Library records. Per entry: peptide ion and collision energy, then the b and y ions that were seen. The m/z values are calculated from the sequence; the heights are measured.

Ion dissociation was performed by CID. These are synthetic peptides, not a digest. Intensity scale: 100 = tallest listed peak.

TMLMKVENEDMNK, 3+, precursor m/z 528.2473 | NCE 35
{233.095, 7} b2;{346.180, 1} b3;{553.761, 2} y9(2+);{619.281, 7} y10(2+);{675.823, 100} y11(2+);{741.344, 3} y12(2+)

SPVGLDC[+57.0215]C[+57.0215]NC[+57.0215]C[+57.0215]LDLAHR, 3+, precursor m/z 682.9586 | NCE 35
{284.160, 6} b3;{312.178, 4} y2;{341.182, 2} b4;{383.215, 7} y3;{454.266, 8} b5;{496.299, 9} y4;
{522.739, 3} y8(2+);{569.293, 6} b6;{579.761, 1} y9(2+);{611.326, 12} y5;{659.776, 5} y10(2+);{724.410, 8} y6;
{729.324, 2} b7;{739.791, 17} y11(2+);{797.305, 38} y12(2+);{853.847, 17} y13(2+);{882.358, 100} y14(2+);{884.441, 8} y7;
{889.354, 1} b8;{931.892, 35} y15(2+);{936.878, 5} b16(2+);{1003.397, 2} b9;{1044.471, 2} y8;{1163.428, 1} b10;
{1551.569, 1} b13

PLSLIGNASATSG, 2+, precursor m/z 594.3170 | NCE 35
{211.144, 3} b2;{264.119, 19} y3;{298.176, 11} b3;{335.156, 5} y4;{411.260, 19} b4;{422.188, 49} y5;
{493.225, 68} y6;{524.344, 100} b5;{581.366, 16} b6;{607.268, 8} y7;{664.290, 95} y8;{695.409, 46} b7;
{766.446, 65} b8;{777.374, 30} y9;{853.478, 19} b9;{890.458, 14} y10;{924.515, 43} b10;{1025.563, 65} b11